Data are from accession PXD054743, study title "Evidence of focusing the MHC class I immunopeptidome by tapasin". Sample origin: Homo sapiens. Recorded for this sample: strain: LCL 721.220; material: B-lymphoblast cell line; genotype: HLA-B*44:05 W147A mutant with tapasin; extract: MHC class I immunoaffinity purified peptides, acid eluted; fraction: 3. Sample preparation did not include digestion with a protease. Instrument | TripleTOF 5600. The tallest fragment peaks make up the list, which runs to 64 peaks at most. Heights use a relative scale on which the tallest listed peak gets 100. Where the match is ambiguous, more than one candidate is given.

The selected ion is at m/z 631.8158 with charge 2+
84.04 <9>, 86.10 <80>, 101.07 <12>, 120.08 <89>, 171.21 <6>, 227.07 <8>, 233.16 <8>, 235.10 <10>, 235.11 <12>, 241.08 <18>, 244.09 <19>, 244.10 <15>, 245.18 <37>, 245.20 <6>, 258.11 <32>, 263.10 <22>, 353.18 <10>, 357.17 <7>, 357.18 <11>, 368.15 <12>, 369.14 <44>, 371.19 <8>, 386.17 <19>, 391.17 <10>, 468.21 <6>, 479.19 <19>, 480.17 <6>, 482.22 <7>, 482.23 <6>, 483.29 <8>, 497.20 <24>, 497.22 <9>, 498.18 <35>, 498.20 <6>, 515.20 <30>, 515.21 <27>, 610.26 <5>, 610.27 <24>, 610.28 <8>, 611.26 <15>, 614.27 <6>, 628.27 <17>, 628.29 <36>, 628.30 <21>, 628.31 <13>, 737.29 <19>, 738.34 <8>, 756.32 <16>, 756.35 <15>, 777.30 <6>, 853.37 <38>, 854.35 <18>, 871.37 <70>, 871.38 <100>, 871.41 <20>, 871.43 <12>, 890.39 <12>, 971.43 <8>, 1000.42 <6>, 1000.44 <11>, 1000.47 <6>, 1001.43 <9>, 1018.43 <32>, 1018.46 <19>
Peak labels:
ion	m/z
y2	245.18
b2	258.11
b3	386.17
b4	515.21
b5	628.30
b6	756.35
b7	871.38
b8	1018.46
b2-NH3	241.08
b3-H2O	368.15
b3-NH3	369.14
b4-H2O	497.20
b4-NH3	498.18
b5-H2O	610.28
b5-NH3	611.26
b6-H2O	738.34
b7-H2O	853.37
b7-NH3	854.35
b8-H2O	1000.44
b8-NH3	1001.43
a1	101.07
int. DF-CO	235.11
int. QD	244.10
int. DF	263.10
int. QEL-H2O	353.18
int. LQD	357.18
int. QEL	371.19
int. QDF	391.17
imm E-H2O	84.04
imm L/I	86.10
imm F	120.08
b4-H2O M+1	498.20
Suggested sequence: QEQELQDFLL
Probability correct: 99%
Formula: C56H87N13O20
Precursor mass error: -1.6 ppm
Explained intensity: 63%
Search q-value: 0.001
Protein match: Mediator of RNA polymerase II transcription subunit 17 (MED17, Q9NVC6)
Taxon: Homo sapiens